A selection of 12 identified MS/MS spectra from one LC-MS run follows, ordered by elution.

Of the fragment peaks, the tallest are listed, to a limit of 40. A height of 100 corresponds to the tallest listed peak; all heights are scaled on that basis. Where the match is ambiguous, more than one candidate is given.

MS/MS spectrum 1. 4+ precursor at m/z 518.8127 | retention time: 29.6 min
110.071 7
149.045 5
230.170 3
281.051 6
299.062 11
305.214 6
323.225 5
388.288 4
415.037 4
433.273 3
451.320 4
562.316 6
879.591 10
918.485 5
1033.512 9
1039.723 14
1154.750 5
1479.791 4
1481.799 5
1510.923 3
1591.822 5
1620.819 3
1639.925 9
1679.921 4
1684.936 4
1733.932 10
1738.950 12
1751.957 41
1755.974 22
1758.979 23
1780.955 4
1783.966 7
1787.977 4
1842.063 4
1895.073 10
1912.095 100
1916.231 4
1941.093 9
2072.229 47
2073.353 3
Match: [TMTpro]-QELQDDK[TMTpro]RK[TMTpro] 0.90
Precursor error: +0.5 ppm | Explained intensity: 23% | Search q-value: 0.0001 | Protein match: Nucleoprotein TPR (Tpr, F1MA98) | Neutral mass: 2071.222 Da
Fragment assignments:
305.214  intact tag
433.273  b(1)+
451.320  y(1)+
562.316  b(2)+
918.485  b(5)+
1033.512  b(6)+
1039.723  y(3)+
1154.750  y(4)+
1510.923  y(7)+
2072.229  precursor+

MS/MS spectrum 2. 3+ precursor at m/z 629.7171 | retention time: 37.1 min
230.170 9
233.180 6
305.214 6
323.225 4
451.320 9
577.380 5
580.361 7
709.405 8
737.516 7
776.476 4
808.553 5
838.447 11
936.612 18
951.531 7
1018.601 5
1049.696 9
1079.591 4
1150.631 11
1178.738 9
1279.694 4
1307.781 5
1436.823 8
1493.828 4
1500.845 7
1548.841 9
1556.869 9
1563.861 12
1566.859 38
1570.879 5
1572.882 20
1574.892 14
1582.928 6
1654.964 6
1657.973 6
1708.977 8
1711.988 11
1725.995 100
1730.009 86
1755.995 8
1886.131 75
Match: [TMTpro]-K[TMTpro]AQIEEEK[TMTpro] 0.99
Precursor error: +0.0 ppm | Explained intensity: 21% | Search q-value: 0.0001 | Protein match: N(alpha)-acetyltransferase 15, NatA auxiliary subunit (Naa15, D3ZD89) | Neutral mass: 1886.129 Da
Fragment assignments:
305.214  intact tag
451.320  y(1)+
580.361  y(2)+
709.405  y(3)+
737.516  b(1)+
808.553  b(2)+
838.447  y(4)+
936.612  b(3)+
951.531  y(5)+
1049.696  b(4)+
1079.591  y(6)+
1150.631  y(7)+
1178.738  b(5)+
1307.781  b(6)+
1436.823  b(7)+

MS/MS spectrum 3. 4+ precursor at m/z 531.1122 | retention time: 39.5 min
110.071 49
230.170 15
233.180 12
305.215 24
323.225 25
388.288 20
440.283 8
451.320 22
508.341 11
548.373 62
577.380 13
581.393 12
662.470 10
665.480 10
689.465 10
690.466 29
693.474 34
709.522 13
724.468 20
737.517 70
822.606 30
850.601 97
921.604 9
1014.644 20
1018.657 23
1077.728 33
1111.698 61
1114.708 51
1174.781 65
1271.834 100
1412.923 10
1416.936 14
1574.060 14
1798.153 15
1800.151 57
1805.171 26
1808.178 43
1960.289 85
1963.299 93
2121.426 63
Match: [TMTpro]-K[TMTpro]IPPPK[TMTpro]PK[TMTpro] 0.99
Precursor error: +0.3 ppm | Explained intensity: 44% | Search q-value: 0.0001 | Protein match: Neuronal tyrosine-phosphorylated phosphoinositide-3-kinase adaptor 2 (Nyap2, A0A8I5ZK71) | Neutral mass: 2120.420 Da
Fragment assignments:
305.215  intact tag
451.320  y(1)+
548.373  y(2)+
709.522  a(1)+
724.468  PPPK[TMTpro] internal
737.517  b(1)+
822.606  a(2)+
850.601  b(2)+
1077.728  y(4)+
1174.781  y(5)+
1271.834  y(6)+
1574.060  b(6)+
2121.426  precursor+

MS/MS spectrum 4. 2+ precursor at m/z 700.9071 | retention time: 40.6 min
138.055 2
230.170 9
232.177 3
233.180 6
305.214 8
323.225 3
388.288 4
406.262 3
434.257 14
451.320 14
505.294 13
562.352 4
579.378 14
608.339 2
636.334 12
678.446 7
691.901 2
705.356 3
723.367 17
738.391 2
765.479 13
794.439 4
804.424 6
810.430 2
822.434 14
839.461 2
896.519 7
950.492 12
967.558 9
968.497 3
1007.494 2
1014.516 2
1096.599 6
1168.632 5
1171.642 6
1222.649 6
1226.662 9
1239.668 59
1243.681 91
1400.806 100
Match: [TMTpro]-EAMSVQK[TMTpro] 0.99
Precursor error: +0.4 ppm | Explained intensity: 56% | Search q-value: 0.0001 | Neutral mass: 1399.800 Da
Fragment assignments:
305.214  intact tag
406.262  a(1)+
434.257  b(1)+
451.320  y(1)+
505.294  b(2)+
562.352  y(2)-NH3+
579.378  y(2)+
608.339  a(3)+
636.334  b(3)+
678.446  y(3)+
691.901  precursor-H2O++
705.356  b(4)-H2O+
723.367  b(4)+
765.479  y(4)+
794.439  a(5)+
804.424  b(5)-H2O+
822.434  b(5)+
896.519  y(5)+
950.492  b(6)+
967.558  y(6)+
1400.806  precursor+

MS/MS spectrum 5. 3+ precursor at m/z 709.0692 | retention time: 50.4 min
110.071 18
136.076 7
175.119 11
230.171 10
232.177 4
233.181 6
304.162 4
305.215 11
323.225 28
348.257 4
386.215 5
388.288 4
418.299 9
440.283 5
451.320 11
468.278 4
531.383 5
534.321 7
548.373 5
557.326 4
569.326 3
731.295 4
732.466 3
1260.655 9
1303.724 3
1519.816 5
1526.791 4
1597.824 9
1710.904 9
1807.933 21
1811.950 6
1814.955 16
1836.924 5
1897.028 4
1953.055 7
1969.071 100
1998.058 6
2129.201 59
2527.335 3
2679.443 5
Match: [TMTpro]-LIAEC[Carbamidomethyl]QQLK[TMTpro]EER 0.90
Precursor error: -0.0 ppm | Explained intensity: 9% | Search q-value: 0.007 | Protein match: Serine/threonine-protein kinase SIK3 (Sik3, M0RD40) | Neutral mass: 2124.186 Da
Fragment assignments:
175.119  y(1)+
304.162  y(2)+
305.215  intact tag
418.299  b(1)+
531.383  b(2)+

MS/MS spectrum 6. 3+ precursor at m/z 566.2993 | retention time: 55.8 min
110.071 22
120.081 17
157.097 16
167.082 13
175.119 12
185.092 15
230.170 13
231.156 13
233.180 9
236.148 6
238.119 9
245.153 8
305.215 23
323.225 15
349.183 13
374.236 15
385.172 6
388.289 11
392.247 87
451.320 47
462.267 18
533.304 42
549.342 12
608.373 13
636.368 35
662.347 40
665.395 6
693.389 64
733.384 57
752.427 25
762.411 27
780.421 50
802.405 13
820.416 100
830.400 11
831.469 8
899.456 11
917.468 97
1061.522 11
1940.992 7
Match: [TMTpro]-SPFGSPSAEALSSR 0.99
Precursor error: +0.5 ppm | Explained intensity: 80% | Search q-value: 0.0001 | Neutral mass: 1695.876 Da
Fragment assignments:
120.081  imm F
157.097  SP-CO internal
167.082  SP-H2O internal
175.119  y(1)+
185.092  SP internal
305.215  intact tag
349.183  y(3)+
385.172  PSAE internal
392.247  b(1)+
462.267  y(4)+
533.304  y(5)+
608.373  a(3)+
636.368  b(3)+
662.347  y(6)+
665.395  a(4)+
693.389  b(4)+
733.384  y(7)+
752.427  a(5)+
762.411  b(5)-H2O+
780.421  b(5)+
802.405  y(8)-H2O+
820.416  y(8)+
899.456  y(9)-H2O+
917.468  y(9)+
1061.522  y(11)+

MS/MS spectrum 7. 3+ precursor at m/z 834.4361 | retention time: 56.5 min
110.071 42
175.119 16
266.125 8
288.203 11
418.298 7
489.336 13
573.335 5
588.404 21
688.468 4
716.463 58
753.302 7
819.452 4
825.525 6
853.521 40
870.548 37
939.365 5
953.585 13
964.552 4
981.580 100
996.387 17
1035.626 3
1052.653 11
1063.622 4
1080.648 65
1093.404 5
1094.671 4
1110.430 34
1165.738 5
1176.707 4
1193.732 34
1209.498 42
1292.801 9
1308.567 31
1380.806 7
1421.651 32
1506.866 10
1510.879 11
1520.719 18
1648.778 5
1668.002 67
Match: [TMTpro]-IAVQHQVLVVNGGEC[Carbamidomethyl]MTADR 0.99
Precursor error: +0.5 ppm | Explained intensity: 81% | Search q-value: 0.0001 | Protein match: RB1-inducible coiled-coil protein 1 (Rb1cc1, D3ZHK4) | Neutral mass: 2500.286 Da
Fragment assignments:
110.071  imm H
175.119  y(1)+
266.125  QH internal
418.298  b(1)+
489.336  b(2)+
588.404  b(3)+
688.468  a(4)+
716.463  b(4)+
753.302  y(6)+
825.525  a(5)+
853.521  b(5)+
939.365  y(8)+
953.585  a(6)+
964.552  b(6)-NH3+
981.580  b(6)+
996.387  y(9)+
1052.653  a(7)+
1063.622  b(7)-NH3+
1080.648  b(7)+
1093.404  y(10)-NH3+
1110.430  y(10)+
1165.738  a(8)+
1176.707  b(8)-NH3+
1193.732  b(8)+
1209.498  y(11)+
1292.801  b(9)+
1308.567  y(12)+
1421.651  y(13)+
1520.719  y(14)+
1648.778  y(15)+

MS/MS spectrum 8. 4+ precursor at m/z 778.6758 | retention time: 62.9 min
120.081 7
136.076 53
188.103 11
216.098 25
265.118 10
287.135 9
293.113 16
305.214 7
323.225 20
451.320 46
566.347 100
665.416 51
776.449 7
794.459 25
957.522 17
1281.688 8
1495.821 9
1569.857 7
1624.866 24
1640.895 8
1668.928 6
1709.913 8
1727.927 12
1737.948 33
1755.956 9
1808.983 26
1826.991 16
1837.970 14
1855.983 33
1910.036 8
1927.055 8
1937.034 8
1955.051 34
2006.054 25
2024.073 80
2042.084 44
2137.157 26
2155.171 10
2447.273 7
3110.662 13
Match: [TMTpro]-NTALETLHQNSITQVSIYEVDK[TMTpro] 0.90
Precursor error: -0.1 ppm | Explained intensity: 71% | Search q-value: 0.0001 | Protein match: Actin-related protein 2/3 complex subunit 1A (Arpc1a, Q99PD4) | Neutral mass: 3110.674 Da
Fragment assignments:
136.076  imm Y
265.118  YE-CO internal
293.113  YE internal
305.214  intact tag
451.320  y(1)+
566.347  y(2)+
665.416  y(3)+
776.449  y(4)-H2O+
794.459  y(4)+
957.522  y(5)+
1709.913  b(13)-H2O+
1727.927  b(13)+
1837.970  b(14)-H2O+
1855.983  b(14)+
1910.036  y(14)-H2O+
1927.055  a(15)+
1937.034  b(15)-H2O+
1955.051  b(15)+
2024.073  b(16)-H2O+
2042.084  b(16)+
2137.157  b(17)-H2O+
2155.171  b(17)+
2447.273  b(19)+

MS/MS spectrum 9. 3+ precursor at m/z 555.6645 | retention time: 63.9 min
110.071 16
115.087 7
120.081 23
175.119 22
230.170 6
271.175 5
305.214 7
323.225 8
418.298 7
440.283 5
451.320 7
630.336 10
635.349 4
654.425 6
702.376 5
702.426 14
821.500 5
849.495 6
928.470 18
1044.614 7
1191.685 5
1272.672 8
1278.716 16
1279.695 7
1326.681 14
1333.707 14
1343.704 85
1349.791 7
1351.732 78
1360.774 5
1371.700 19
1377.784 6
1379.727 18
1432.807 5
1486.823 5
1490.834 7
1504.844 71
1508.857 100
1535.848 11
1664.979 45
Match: [TMTpro]-K[TMTpro]FC[Carbamidomethyl]FSVLR 0.90
Precursor error: -0.7 ppm | Explained intensity: 22% | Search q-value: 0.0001 | Protein match: CD99 antigen-like protein 2 (Cd99l4, A0ABK0LJB7) | Neutral mass: 1663.972 Da
Fragment assignments:
120.081  imm F
175.119  y(1)+
271.175  y(2)-NH3+
305.214  intact tag
928.470  y(7)+
1044.614  b(3)+
1191.685  b(4)+
1278.716  b(5)+
1349.791  a(6)+
1377.784  b(6)+
1664.979  precursor+

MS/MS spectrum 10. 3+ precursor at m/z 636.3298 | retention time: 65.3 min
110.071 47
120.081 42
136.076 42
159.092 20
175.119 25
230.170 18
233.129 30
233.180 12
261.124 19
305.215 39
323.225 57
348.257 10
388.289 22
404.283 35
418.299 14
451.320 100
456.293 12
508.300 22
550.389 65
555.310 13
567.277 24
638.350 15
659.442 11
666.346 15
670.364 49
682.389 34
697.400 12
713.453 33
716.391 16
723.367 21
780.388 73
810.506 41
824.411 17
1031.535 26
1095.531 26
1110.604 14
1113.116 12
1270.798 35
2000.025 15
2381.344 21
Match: [TMTpro]-SYPDGWNLPGGGVQR 0.90
Precursor error: +0.9 ppm | Explained intensity: 18% | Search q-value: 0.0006 | Protein match: Glutamate carboxypeptidase 2 (Folh1, P70627) | Neutral mass: 1905.968 Da
Fragment assignments:
136.076  imm Y
159.092  imm W
175.119  y(1)+
305.215  intact tag
555.310  b(2)+
670.364  y(7)+
824.411  b(5)+

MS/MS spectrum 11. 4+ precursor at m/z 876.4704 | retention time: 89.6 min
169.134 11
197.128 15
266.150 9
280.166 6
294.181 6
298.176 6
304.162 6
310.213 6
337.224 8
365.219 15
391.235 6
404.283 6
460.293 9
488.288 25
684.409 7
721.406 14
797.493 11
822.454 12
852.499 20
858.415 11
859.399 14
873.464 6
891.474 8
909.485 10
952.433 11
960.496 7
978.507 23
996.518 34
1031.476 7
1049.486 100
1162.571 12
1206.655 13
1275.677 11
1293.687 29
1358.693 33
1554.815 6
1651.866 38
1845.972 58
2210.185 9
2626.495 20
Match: [TMTpro]-VSTETSSPLSPPAVPPPPVPVLPGTSSSQTER 0.90
Precursor error: -0.1 ppm | Explained intensity: 83% | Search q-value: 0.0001 | Protein match: Ras and Rab interactor 1 (Rin1, P97680) | Neutral mass: 3501.852 Da
Fragment assignments:
169.134  VP-CO internal
197.128  VP internal
266.150  PPA internal
280.166  SPL-H2O internal
294.181  VPP internal
298.176  SPL internal
304.162  y(2)+
310.213  PVL internal
365.219  PPAV internal
391.235  VPPP internal
404.283  b(1)+
488.288  PPPPV internal
721.406  b(4)+
822.454  b(5)+
891.474  b(6)-H2O+
909.485  b(6)+
952.433  y(9)+
978.507  b(7)-H2O+
996.518  b(7)+
1031.476  y(10)-H2O+
1049.486  y(10)+
1162.571  y(11)+
1206.655  b(9)+
1275.677  b(10)-H2O+
1293.687  b(10)+
1358.693  y(13)+
1554.815  y(15)+
1651.866  y(16)+
1845.972  y(18)+
2210.185  y(22)+

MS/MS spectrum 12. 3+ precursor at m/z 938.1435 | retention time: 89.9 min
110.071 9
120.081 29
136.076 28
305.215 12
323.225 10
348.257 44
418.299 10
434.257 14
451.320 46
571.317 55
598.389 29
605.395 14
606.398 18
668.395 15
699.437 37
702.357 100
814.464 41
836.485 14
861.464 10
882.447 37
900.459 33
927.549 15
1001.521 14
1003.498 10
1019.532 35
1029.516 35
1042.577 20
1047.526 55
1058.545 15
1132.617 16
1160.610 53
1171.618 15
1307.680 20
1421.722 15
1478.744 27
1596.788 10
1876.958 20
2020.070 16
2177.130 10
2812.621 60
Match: [TMTpro]-EHMPTFLFNGYEDLDTFK[TMTpro] 0.99
Precursor error: +0.4 ppm | Explained intensity: 73% | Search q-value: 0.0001 | Neutral mass: 2811.409 Da
Fragment assignments:
110.071  imm H
120.081  imm F
136.076  imm Y
305.215  intact tag
434.257  b(1)+
451.320  y(1)+
571.317  b(2)+
598.389  y(2)+
699.437  y(3)+
702.357  b(3)+
814.464  y(4)+
882.447  b(5)-H2O+
900.459  b(5)+
927.549  y(5)+
1019.532  a(6)+
1029.516  b(6)-H2O+
1042.577  y(6)+
1047.526  b(6)+
1132.617  a(7)+
1160.610  b(7)+
1171.618  y(7)+
1307.680  b(8)+
1421.722  b(9)+
1478.744  b(10)+

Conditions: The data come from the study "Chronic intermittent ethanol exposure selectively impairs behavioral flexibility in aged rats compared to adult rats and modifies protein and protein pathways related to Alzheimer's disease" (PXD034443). The sample originates from Rattus norvegicus. Sample details: material: hippocampus; time: aged (70 weeks old at start); tmt mix: ethanol gavage and water gavage rats; fraction: 3. For digestion, trypsin was used. Instrument of acquisition: Q Exactive HF.